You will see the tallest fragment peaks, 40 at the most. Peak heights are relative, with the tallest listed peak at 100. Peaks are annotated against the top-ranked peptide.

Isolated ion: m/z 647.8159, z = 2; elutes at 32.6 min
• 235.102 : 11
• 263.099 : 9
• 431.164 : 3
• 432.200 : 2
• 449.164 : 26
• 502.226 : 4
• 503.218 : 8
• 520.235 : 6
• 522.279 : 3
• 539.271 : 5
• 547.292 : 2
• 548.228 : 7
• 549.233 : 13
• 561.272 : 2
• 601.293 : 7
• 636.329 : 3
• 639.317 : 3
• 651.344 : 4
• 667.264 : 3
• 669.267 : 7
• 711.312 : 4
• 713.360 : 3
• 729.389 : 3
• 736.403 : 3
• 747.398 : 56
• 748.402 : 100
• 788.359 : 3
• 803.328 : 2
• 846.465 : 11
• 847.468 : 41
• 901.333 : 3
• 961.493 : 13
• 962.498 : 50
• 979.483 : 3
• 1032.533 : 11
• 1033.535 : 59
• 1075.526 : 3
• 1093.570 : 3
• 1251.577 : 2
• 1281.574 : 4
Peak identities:
747.398 → y_6
846.465 → y_7
961.493 → y_8
1032.533 → y_9
263.099 → b_2
449.164 → b_4
548.228 → b_5
729.389 → y_6-H2O
520.235 → a_5
502.226 → int(PQEF)
601.293 → int(PQEFV)
Sequence: DFADVPQEFVK
Assignment confidence: 90%
Modifications: none; Formula: C60H87N13O19; Precursor error: -5.3 ppm; Share of listed intensity explained: 30%; Bonds covered: 4 of 10; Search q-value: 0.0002; Taxon: Periconia digitata; Observed mass: 1293.617 Da

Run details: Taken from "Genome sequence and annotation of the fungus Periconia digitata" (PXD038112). The sample under study is from Periconia digitata. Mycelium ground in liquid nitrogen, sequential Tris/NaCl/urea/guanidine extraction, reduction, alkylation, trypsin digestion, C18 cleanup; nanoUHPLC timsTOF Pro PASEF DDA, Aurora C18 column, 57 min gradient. Conditions of this sample: strain: Y3 (CNCM I-4278); material: mycelium. Proteolytic enzyme: trypsin. What were the spectra measured on? timsTOF Pro.